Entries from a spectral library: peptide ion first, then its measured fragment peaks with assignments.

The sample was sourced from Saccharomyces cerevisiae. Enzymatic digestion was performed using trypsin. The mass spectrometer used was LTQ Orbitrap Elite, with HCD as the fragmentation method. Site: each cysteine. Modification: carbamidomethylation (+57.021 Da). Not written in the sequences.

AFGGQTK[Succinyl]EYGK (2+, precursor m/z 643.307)
(120.081,0.16) [immonium F]
(129.103,0.02) [y1-H2O]
(147.113,0.02) [y1]
(186.125,0.01) [y2-H2O]
(191.105,0.01)
(191.118,0.62) [a2]
(204.134,0.13) [y2]
(205.098,0.02) [FG internal]
(218.011,0.01)
(219.113,0.29) [b2]
(227.862,0.01)
(243.109,0.04) [GGQ internal]
(262.118,0.02) [FGG internal]
(276.134,0.10) [b3]
(305.162,0.02) [a4]
(333.158,0.03) [b4]
(350.186,0.02)
(367.198,0.12) [y3]
(390.180,0.01) [FGGQ internal]
(417.205,0.01)
(461.219,0.03) [b5]
(477.232,0.01) [y7++]
(478.231,0.01) [y4-H2O]
(484.249,0.01)
(496.238,0.09) [y4]
(505.746,0.03) [y8++]
(516.739,0.02)
(525.248,0.07) [y9-H2O++]
(526.241,0.02)
(534.254,0.08) [y9++]
(554.260,0.02)
(557.786,0.02)
(562.263,0.02) [b6]
(593.298,0.04)
(598.789,0.03) [y10-H2O++]
(599.282,0.03) [y10-NH3++]
(607.789,0.16) [y10++]
(612.781,0.04)
(625.292,0.01)
(625.790,0.03)
(626.282,0.02)
(634.303,0.06) [p-H2O++]
(683.307,0.02)
(687.802,0.01)
(700.717,0.01)
(701.318,0.03)
(704.762,0.01)
(724.355,0.13) [y5]
(725.369,0.03)
(772.370,0.02) [b7-H2O]
(778.323,0.01)
(825.400,0.21) [y6]
(864.387,0.02)
(919.436,0.02)
(921.405,0.01)
(936.443,0.03)
(953.465,0.07) [y7]
(967.495,0.03)
(993.470,0.02)
(1010.479,0.18) [y8]
(1049.495,0.05) [y9-H2O]
(1067.501,1.00) [y9]
(1082.487,0.02) [b9]
(1214.599,0.03)
Chance of being right: 99%

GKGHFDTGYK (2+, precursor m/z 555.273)
(120.830,0.10)
(129.102,0.59) [y1-H2O]
(130.087,0.10) [y1-NH3]
(135.427,0.08)
(136.077,0.10) [immonium Y]
(140.073,0.08)
(145.550,0.10)
(147.112,0.41) [y1]
(147.475,0.10)
(154.752,0.10)
(177.431,0.12)
(177.861,0.11)
(178.796,0.12)
(186.124,0.28) [b2]
(248.990,0.10)
(266.990,0.11)
(273.035,0.10)
(296.347,0.10)
(329.732,0.09)
(380.206,0.20) [b4]
(434.205,0.24) [y7++]
(442.952,0.11)
(443.383,0.11)
(451.616,0.12)
(462.719,0.43) [y8++]
(463.215,0.22)
(468.247,0.34) [y4]
(474.121,0.10)
(494.028,0.12)
(526.768,0.18) [y9++]
(529.245,0.41)
(546.775,0.27)
(575.365,0.11)
(583.278,0.11) [y5]
(642.304,0.34) [b6]
(712.185,0.11)
(730.346,0.38) [y6]
(779.745,0.12)
(867.407,0.28) [y7]
(924.424,1.00) [y8]
(934.780,0.12)
(963.438,0.40) [b9]
(1016.460,0.12)
Chance of being right: 99%